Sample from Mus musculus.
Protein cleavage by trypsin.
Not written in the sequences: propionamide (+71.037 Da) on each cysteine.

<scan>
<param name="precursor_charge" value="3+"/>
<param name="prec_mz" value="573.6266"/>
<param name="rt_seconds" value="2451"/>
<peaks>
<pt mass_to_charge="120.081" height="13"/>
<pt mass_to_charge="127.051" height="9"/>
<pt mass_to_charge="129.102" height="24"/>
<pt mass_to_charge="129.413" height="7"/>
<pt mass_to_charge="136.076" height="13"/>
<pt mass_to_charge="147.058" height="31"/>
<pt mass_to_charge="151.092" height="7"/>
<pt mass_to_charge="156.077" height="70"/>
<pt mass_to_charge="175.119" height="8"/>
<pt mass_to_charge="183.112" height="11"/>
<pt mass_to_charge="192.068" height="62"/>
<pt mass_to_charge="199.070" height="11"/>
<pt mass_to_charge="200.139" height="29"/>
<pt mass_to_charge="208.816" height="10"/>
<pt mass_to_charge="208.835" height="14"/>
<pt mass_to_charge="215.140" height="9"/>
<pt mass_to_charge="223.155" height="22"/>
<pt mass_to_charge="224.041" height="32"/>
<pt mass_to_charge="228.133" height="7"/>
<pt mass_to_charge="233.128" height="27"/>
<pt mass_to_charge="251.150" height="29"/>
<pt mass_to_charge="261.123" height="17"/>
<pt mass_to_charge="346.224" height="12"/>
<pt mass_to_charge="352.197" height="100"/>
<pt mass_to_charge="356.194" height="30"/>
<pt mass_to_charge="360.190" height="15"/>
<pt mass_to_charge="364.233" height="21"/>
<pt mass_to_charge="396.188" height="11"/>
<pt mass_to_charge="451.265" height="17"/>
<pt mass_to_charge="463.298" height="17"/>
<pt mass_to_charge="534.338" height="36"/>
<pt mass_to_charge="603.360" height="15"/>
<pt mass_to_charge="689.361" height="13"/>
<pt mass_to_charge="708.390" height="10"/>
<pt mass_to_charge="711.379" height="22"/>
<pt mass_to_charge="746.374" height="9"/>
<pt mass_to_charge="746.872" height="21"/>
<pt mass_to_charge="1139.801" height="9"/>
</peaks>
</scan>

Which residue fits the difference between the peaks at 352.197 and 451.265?
A gap of 99.068 fits valine (V), residue mass 99.068.

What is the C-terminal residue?
Histidine [H].

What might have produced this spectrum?
1. HIIVACEGNPYVPVH	99%

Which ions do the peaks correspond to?
mz,ion
352.197,y3
156.077,y1
534.338,b5
356.194,y6++
251.150,b2
233.128,int. PY-CO
223.155,a2
711.379,y6
364.233,b3
261.123,int. PY
463.298,b4
451.265,y4
360.190,int. PYV
136.076,imm. Y
346.224,b3-H2O
708.390,b6